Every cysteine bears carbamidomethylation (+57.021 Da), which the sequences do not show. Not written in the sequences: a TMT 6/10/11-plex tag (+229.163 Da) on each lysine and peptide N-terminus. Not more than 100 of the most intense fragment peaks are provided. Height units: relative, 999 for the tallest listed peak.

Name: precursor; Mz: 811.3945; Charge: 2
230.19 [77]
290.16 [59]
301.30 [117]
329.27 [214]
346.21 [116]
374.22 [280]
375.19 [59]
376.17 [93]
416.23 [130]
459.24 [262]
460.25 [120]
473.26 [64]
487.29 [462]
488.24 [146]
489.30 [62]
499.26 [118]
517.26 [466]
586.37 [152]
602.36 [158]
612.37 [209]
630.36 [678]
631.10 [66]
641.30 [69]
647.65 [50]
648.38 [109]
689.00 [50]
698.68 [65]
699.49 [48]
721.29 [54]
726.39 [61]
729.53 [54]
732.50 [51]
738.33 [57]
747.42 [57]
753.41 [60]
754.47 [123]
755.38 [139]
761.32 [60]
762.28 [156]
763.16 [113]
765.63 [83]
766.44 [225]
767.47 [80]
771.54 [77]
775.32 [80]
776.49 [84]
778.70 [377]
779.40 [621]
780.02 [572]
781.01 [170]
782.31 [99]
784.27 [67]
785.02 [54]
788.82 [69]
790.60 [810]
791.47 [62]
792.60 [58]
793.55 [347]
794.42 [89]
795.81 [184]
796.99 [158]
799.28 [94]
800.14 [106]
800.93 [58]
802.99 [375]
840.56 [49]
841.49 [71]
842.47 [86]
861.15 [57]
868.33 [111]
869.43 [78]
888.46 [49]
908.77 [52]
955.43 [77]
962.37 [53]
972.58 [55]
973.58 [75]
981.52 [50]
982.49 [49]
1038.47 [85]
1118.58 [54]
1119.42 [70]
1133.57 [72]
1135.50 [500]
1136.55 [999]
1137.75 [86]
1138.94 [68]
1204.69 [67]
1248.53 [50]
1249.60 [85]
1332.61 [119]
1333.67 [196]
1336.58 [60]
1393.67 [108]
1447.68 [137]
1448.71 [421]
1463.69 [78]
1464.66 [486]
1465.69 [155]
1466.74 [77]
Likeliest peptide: GSLPGLSMCAEDR
Posterior probability: 99%
Close rivals: none in contention
Modified residues: only the fixed ones
Theoretical neutral mass: 1620.7803 Da
Mass error: -3.6 ppm
Share of listed intensity explained: 19%
Bond coverage: 9 of 12
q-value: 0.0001
From protein: Ceruloplasmin (Cp, P13635)
Species: Rattus norvegicus
Specificity: one end was not made by the enzyme
Assignments: y2 at 290.16; y7 at 868.33; y8 at 981.52; y9 at 1038.47; y10 at 1135.50; y11 at 1248.53; b2 at 374.22; b3 at 487.29; b5 at 641.30; b6 at 754.47; b7 at 841.49; b8 at 972.58; b11 at 1332.61; b12 at 1447.68; y4-NH3 at 473.26; y10-NH3 at 1118.58; a2 at 346.21; a3 at 459.24; b2 iso1 at 375.19; b3 iso1 at 488.24; y7 iso1 at 869.43

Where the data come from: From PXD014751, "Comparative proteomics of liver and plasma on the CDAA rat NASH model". Organism of origin: Rattus norvegicus. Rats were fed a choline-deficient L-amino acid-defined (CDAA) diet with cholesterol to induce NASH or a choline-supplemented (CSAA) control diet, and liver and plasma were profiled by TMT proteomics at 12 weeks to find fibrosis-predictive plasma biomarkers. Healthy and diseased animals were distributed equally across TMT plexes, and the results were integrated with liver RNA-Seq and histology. Sample conditions: strain: Han Wistar (RjHan:WI); time: 12 weeks on diet; diet: CDAA and CSAA animals mixed in one TMT plex. Digestion was done with trypsin. Acquired on Orbitrap Fusion Lumos with CID. Fragment masses are of low resolution, good to about 0.5 m/z.